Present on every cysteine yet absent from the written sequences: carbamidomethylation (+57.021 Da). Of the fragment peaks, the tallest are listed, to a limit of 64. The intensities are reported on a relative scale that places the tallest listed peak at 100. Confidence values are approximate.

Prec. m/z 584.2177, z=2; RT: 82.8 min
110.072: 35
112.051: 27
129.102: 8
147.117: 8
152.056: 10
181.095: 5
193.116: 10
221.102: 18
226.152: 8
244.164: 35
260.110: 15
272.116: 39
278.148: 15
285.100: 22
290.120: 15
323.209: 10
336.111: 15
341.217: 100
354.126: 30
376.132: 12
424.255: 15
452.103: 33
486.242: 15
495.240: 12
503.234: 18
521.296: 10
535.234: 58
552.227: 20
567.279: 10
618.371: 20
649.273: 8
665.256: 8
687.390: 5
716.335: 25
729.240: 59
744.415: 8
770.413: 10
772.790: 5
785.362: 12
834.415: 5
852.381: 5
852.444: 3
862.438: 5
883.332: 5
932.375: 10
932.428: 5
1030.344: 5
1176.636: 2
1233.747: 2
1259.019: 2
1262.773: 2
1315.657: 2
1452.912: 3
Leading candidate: HM[Oxidation]S[Phospho]PPT[Phospho]PPK - very high
Molecular formula: C44H72N12O19P2S; Monoisotopic mass: 1166.4233 Da; Cleavages seen: 4 of 8; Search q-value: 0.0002; From protein: Putative extensin (At2g46630, Q9ZNU3)
Assigned peaks: y2 244.164, y3 341.217, y6 716.335, y7 883.332, b2 285.100, b3 452.103, y1-H2O 129.102, y2-H2O 226.152, y3-H2O 323.209, y4-H3PO4 424.255, y7-H3PO4 785.362, b2-CH4SO 221.102, b6-H3PO4 729.240, p-H3PO4²⁺ 535.234, Imm-H 110.072

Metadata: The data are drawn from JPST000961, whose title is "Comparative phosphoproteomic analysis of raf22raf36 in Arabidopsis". The sample was prepared from Arabidopsis thaliana. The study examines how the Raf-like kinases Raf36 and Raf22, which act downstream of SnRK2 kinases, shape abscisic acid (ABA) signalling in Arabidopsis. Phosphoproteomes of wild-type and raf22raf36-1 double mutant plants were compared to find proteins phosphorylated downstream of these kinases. Phosphopeptide-enriched protein digests from Arabidopsis plants analysed by LC-MS/MS on a TripleTOF 5600. Protein cleavage by trypsin. The instrument used was TripleTOF 5600.